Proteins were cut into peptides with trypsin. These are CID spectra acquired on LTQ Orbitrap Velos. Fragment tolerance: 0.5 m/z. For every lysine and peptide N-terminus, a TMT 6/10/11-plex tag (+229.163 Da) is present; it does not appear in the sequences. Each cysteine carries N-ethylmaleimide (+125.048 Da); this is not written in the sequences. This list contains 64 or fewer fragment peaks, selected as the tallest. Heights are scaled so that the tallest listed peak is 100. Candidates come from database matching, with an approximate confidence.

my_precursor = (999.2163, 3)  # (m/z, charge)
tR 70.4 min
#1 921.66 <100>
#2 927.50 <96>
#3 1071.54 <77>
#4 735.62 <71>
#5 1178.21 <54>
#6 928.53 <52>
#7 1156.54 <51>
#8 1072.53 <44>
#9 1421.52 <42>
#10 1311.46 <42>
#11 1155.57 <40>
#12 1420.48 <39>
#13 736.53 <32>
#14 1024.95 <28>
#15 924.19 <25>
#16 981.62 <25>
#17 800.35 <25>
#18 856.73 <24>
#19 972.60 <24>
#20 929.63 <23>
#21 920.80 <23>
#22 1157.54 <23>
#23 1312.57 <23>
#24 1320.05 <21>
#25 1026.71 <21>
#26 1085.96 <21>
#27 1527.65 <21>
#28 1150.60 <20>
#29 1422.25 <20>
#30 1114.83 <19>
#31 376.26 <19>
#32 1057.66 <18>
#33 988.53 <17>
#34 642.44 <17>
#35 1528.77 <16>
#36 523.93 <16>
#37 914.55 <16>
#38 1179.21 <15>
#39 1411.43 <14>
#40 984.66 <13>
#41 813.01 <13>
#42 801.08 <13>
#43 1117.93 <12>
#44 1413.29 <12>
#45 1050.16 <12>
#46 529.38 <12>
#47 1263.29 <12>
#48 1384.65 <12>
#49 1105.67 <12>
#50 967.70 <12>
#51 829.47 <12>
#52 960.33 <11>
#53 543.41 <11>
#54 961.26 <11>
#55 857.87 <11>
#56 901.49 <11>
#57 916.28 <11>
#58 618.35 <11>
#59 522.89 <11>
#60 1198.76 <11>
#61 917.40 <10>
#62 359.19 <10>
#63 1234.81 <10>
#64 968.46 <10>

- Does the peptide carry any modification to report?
  No, none to report.

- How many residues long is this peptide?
  It contains 21 residues.

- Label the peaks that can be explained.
  b1 at 359.19, y1 at 376.26, b3 at 529.38, b4 at 642.44, b10^2+ at 735.62, b11^2+ at 800.35, b12^2+ at 856.73, y5 at 916.28, y15^2+ at 1085.96, y8 at 1155.57

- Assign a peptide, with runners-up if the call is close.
  ELGLPSGKNDEIEPAAFTYEK (confident)

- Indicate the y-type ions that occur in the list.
  y1, y5, y8 and y15.

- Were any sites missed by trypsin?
  Cleavage did not occur after K8; the total is 1.

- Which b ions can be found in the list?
  b1, b3, b4, b10, b11 and b12.

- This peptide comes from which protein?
  1-phosphatidylinositol 4,5-bisphosphate phosphodiesterase (Plcb4, Q91UZ1), residues 188 to 208.